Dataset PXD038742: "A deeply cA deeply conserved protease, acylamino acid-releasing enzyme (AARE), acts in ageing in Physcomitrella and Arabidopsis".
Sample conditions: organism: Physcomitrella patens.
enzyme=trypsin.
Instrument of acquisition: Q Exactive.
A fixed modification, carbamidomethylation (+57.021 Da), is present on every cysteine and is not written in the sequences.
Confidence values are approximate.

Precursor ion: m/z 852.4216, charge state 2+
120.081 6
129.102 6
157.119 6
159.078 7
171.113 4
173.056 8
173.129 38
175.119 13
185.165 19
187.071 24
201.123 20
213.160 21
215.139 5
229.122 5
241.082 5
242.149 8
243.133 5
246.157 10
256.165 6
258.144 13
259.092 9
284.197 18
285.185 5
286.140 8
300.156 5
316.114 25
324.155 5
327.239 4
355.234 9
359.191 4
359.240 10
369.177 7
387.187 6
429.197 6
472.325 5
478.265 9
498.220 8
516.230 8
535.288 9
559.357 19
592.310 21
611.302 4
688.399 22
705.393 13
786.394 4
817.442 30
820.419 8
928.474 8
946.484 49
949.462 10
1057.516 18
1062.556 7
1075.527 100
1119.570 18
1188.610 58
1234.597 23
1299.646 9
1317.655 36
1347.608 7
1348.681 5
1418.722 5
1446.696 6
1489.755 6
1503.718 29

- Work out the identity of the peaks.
  int. GE-28: 159.078
int. LG: 171.113
a(2): 173.129
y(1): 175.119
int. GE: 187.071
b(2): 201.123
int. EI-28: 215.139
int. EE-18: 241.082
int. EI: 243.133
y(2): 246.157
b(3): 258.144
int. EE: 259.092
int. LGE: 300.156
int. GEE: 316.114
a(4): 359.191
y(3): 359.240
b(4)-18: 369.177
b(4): 387.187
int. LGEE: 429.197
y(4): 472.325
b(5)-18: 498.220
b(5): 516.230
y(5): 559.357
b(6)-18: 611.302
y(6): 688.399
y(7): 817.442
y(8)-18: 928.474
y(8): 946.484
y(9)-18: 1057.516
y(9): 1075.527
y(10): 1188.610
y(11)-18: 1299.646
y(11): 1317.655
y(12): 1446.696
y(13): 1503.718

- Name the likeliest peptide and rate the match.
  SLGEEIEEEESLLAR (confidence 0.99)
Apparently also in the isolation window: LVAAIDGLEDIGGPSFK/2 at m/z 851.46, with b(2) 213.160, b(3) 284.197, b(4) 355.234, y(4) 478.265, y(5) 535.288, y(6) 592.310, y(7) 705.393, y(8) 820.419, y(9) 949.462, y(11) 1119.570, y(12) 1234.597, y(14) 1418.722, y(15) 1489.755